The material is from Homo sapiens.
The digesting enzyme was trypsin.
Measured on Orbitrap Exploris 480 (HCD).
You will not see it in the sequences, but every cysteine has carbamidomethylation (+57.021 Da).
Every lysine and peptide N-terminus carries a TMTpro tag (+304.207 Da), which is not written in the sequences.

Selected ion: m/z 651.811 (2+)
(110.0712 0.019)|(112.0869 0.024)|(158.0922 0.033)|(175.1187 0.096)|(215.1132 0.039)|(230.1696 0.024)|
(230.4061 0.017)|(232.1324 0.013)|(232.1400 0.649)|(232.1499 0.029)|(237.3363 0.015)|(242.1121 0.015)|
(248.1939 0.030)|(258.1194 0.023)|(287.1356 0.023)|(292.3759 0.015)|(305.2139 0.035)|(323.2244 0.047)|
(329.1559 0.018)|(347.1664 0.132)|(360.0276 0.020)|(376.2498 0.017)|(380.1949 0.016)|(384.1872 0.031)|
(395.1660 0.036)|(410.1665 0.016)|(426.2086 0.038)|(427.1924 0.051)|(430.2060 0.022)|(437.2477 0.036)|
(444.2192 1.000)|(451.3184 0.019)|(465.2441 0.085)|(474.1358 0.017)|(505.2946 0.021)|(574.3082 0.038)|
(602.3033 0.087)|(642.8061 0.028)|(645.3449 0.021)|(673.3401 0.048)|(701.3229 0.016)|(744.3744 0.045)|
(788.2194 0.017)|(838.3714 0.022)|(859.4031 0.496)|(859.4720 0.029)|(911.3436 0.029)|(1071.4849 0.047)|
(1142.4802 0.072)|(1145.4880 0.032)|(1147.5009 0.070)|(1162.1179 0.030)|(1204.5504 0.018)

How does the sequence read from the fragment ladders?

The precursor m/z of 651.811 at charge 2+ translates to a neutral mass of 1301.607 Da.

Reading from the C-terminal end, the y series starts at water plus a proton (19.018):
y1 175.1187: +156.1009 = R
y2 232.1400: +57.0213 = G
y3 347.1664: +115.0264 = a gap consistent with D
y4 444.2192: +97.0528 = P
y? 701.3229: +257.1037 = tentatively A + W, or E + Q, order unknown
y? 838.3714: +137.0485 = H
Subtract the last y ion from the whole peptide (MH+): 464.24 = C(+57.02) with the terminal +304.21

b-ion ladder, read starting at the N-terminus, from a single proton (1.007):
b1 465.2441: +464.2368 = C(+57.02) with the terminal +304.21
b2 602.3033: +137.0592 = H
b3 673.3401: +71.0368 = A
b4 744.3744: +71.0343 = A
b5 859.4031: +115.0287 = a gap consistent with D
b7 1071.4849: +212.0818 = tentatively D + P, order unknown
Going from the last b ion to the whole peptide (MH+ minus water): 213.12 = tentatively G + R, or N + V, order unknown

That gives CHAA[gap 115.0287]P[gap 115.0264]GR; these steps do not settle the rest.

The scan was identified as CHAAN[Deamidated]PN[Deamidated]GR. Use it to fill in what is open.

N[Deamidated] accounts for the 115.0287 gap (calc. 115.027).
N[Deamidated] accounts for the 115.0264 gap (calc. 115.027).
Whole peptide: calculated 1301.611 Da, measured 1301.607.

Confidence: secure
Annotation: y4 444.2192, y2 232.1400, b5 859.4031, y3 347.1664, y1 175.1187, b2 602.3033, b1 465.2441, y4-NH3 427.1924, b3 673.3401, b7 1071.4849, b4 744.3744, y2-NH3 215.1132, y4-H2O 426.2086, a2 574.3082, int HAAN[Deamidated] 395.1660, a1 437.2477, whole tag 305.2139, y1-NH3 158.0922, parent-H2O(2+) 642.8061, imm(R-NH3) 112.0869, b5(2+) 430.2060, y8 838.3714, a3 645.3449, imm(H) 110.0712, y3-H2O 329.1559, y7 701.3229